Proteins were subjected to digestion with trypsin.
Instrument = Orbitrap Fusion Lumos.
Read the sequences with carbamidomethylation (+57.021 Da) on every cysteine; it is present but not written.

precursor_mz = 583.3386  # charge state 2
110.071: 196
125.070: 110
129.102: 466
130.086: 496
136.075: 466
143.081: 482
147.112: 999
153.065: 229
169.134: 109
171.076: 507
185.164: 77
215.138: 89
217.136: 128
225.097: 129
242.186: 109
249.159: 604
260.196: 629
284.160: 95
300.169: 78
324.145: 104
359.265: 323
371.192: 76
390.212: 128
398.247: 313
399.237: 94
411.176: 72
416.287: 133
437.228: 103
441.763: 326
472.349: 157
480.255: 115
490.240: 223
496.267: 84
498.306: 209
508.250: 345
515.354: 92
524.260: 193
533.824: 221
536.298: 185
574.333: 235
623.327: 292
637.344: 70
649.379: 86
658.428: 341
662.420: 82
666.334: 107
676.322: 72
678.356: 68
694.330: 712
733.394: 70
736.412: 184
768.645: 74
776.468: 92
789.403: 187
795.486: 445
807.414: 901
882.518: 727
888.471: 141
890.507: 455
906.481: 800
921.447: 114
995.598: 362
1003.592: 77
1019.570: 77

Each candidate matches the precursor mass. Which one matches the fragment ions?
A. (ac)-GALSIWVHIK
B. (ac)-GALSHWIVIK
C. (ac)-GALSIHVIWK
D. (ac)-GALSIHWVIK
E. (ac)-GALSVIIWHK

B, peptide (ac)-GALSHWIVIK. The matched b and y ions number 14 for A, 20 for B, 12 for C, 16 for D and 12 for E.

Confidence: 90%
Identified fragments: immonium H 110.071; y(1)-H2O+ 129.102; y(1)-NH3+ 130.086; a(2)+ 143.081; y(1)+ 147.112; b(2)-H2O+ 153.065; b(2)+ 171.076; internal-SH 225.097; y(2)-H2O+ 242.186; y(2)+ 260.196; b(3)+ 284.160; internal-WI 300.169; internal-HW 324.145; y(3)+ 359.265; b(4)+ 371.192; y(6)++ 398.247; internal-WIV 399.237; internal-SHW 411.176; internal-HWI 437.228; y(7)++ 441.763; y(4)+ 472.349; a(5)+ 480.255; b(5)-H2O+ 490.240; y(8)++ 498.306; b(5)+ 508.250; internal-LSHW 524.260; y(9)++ 533.824; internal-HWIV 536.298; prec-H2O++ 574.333; y(5)+ 658.428; a(6)+ 666.334; b(6)-H2O+ 676.322; b(6)+ 694.330; b(7)-H2O+ 789.403; y(6)+ 795.486; b(7)+ 807.414; y(7)+ 882.518; b(8)-H2O+ 888.471; b(8)+ 906.481; y(8)+ 995.598; b(9)+ 1019.570